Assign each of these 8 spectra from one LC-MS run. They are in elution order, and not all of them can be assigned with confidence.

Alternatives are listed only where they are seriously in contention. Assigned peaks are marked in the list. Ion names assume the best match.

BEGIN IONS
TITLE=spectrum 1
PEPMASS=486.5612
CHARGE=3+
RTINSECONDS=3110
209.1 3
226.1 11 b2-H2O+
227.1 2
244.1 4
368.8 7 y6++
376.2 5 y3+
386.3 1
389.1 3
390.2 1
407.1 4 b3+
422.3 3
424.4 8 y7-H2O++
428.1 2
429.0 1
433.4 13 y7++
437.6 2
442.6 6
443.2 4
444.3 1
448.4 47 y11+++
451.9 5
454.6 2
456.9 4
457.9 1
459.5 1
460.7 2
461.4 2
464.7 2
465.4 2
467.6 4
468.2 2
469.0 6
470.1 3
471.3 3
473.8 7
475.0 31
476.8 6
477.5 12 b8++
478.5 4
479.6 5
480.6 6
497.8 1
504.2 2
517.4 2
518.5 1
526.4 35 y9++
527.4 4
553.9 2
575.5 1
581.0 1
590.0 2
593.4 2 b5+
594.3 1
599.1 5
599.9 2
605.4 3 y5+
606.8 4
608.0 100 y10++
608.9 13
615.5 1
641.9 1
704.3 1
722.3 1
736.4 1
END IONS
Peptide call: DKYGEEMTKNSR - near certain
Elemental formula: C59H96N18O23S
Theoretical neutral mass: 1456.6616 Da
Protein match: Adenosine kinase (KIW84_061963, A0A9D5A7P3)

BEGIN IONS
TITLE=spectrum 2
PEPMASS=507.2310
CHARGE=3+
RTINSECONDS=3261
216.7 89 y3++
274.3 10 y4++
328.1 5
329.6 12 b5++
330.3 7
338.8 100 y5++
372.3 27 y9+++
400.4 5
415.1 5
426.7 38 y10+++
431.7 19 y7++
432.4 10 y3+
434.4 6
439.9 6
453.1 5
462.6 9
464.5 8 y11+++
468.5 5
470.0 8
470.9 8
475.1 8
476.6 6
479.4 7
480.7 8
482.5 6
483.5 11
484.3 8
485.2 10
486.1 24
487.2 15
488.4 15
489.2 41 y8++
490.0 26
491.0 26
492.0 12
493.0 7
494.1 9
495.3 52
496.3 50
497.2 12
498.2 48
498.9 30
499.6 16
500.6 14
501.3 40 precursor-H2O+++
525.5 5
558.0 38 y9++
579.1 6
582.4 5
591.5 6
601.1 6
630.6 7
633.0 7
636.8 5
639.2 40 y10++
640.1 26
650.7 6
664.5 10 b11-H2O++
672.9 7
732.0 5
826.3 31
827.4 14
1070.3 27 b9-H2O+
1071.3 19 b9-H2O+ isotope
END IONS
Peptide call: EIYHDADEDTRR - near certain
Elemental formula: C62H94N20O25
Theoretical neutral mass: 1518.6699 Da
Protein match: Protein SGT1 homolog (KIW84_012833, A0A9D5BIS1)

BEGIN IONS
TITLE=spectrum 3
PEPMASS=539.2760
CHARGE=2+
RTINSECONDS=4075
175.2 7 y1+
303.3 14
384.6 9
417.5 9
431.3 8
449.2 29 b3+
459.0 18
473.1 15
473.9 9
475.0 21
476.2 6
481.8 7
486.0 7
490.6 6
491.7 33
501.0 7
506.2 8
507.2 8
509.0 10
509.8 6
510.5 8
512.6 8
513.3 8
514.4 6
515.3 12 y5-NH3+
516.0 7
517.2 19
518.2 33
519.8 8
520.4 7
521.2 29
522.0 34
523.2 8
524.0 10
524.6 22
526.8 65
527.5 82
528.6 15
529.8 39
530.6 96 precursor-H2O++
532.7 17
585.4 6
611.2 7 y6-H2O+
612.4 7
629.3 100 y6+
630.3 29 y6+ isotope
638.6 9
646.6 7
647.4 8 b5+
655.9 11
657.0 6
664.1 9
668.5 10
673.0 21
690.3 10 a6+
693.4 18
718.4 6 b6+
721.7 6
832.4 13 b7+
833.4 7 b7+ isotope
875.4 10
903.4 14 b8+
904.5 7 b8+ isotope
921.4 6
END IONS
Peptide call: (+42.01)-SYRPTANAR - very likely
Elemental formula: C45H72N16O15
Theoretical neutral mass: 1076.5363 Da
Protein match: Importin subunit alpha (KIW84_030624, A0A9D5AWG7)

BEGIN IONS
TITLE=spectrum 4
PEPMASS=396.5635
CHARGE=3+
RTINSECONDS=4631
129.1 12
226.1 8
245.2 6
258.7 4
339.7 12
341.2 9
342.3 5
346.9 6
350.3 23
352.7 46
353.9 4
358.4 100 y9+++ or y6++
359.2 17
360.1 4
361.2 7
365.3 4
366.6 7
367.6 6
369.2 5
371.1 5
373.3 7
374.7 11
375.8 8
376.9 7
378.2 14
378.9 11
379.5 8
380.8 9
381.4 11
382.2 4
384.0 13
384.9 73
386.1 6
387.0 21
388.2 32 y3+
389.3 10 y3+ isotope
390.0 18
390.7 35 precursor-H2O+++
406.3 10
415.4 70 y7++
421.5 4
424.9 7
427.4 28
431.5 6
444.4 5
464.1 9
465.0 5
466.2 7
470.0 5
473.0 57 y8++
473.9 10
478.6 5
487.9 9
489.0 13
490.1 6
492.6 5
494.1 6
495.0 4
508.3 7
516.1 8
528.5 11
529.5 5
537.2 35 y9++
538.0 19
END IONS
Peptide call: DKDLSLKNVR - likely

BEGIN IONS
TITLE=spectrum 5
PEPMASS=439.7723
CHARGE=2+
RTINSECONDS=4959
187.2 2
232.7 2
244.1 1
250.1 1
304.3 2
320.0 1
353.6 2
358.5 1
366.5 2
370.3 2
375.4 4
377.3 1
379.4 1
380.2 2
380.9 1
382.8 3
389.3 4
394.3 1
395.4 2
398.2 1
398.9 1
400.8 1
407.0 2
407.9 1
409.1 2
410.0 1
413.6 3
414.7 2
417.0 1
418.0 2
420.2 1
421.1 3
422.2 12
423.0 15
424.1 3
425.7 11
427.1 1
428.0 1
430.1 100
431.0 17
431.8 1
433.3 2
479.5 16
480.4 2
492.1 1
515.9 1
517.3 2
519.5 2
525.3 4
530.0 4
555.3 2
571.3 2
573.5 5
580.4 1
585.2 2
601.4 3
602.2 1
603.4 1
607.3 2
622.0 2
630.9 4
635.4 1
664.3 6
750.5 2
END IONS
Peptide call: no peptide assigned

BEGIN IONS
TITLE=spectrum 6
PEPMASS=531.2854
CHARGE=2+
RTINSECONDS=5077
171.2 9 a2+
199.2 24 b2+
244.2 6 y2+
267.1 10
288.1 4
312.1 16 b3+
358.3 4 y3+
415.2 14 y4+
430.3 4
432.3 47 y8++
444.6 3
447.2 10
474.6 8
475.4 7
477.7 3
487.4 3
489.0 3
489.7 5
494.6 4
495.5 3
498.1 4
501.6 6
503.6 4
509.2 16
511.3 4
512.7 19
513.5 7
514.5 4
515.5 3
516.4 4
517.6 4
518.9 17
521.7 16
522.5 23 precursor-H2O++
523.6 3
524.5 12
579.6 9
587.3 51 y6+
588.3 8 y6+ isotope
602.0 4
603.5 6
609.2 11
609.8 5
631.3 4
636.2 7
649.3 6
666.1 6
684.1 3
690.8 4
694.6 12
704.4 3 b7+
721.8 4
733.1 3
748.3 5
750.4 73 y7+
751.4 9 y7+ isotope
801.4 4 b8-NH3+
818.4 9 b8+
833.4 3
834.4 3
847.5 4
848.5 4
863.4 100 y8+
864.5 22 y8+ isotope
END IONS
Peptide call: VVIYGDGNPK - very likely
Elemental formula: C48H76N12O15
Theoretical neutral mass: 1060.5553 Da
Protein match: Phenylcoumaran benzylic ether reductase Betv6 (KIW84_050533, A0A9D5ACK1)

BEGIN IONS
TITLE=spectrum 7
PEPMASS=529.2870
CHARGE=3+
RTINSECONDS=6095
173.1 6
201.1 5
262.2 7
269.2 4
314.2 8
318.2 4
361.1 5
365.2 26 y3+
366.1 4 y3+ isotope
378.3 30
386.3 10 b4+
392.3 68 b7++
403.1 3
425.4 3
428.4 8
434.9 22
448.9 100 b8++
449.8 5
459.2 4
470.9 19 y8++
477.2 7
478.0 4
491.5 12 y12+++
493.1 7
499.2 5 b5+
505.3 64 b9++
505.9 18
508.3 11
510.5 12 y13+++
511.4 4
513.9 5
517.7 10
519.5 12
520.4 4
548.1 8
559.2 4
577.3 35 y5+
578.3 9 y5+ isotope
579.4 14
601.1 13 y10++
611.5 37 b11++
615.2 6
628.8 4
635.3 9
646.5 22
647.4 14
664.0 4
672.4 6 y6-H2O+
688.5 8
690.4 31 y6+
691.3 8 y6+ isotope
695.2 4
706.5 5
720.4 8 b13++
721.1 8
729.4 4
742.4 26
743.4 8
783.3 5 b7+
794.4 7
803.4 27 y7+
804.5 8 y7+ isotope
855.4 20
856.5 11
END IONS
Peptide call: GGRDLFHLLPDAFK - near certain
Elemental formula: C74H112N20O19
Theoretical neutral mass: 1584.8413 Da

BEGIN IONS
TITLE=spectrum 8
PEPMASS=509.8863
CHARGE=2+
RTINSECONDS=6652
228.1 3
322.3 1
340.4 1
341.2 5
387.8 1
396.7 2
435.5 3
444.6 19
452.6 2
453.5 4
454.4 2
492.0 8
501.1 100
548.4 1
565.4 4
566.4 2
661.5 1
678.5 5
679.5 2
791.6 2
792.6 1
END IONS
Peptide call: no peptide assigned

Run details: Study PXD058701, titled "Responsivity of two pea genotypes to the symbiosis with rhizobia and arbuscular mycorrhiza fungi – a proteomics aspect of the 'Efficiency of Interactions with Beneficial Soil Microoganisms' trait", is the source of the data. The sample was taken from Lathyrus oleraceus. The study compares root proteome responses of a highly symbiotically responsive pea genotype (k-8274) and a low-responsive genotype (k-3358) grown in non-sterile soil. Plants were left uninoculated, given mineral nitrogen, inoculated with rhizobia, or co-inoculated with rhizobia and arbuscular mycorrhizal fungi, and roots were harvested after four weeks. This deposit holds only a subset of runs (control and rhizobia plus AMF). Roots ground frozen, phenol extraction with methanol/ammonium acetate precipitation, TCEP/iodoacetamide, trypsin digestion, C18 stage-tip cleanup; label-free nanoLC (PepMap C18) DDA on LTQ-Orbitrap XL. Conditions of this sample: strain: k-8274 (cv. Vendevil, highly responsive); material: root; treatment: Rhizobium leguminosarum bv. viciae RCAM 1026 + arbuscular mycorrhizal fungi; time: 4 weeks growth; medium: non-sterile soil. The digesting enzyme was trypsin. Tandem mass spectra were obtained by CID. Fragment masses are of low resolution, good to about 0.5 m/z.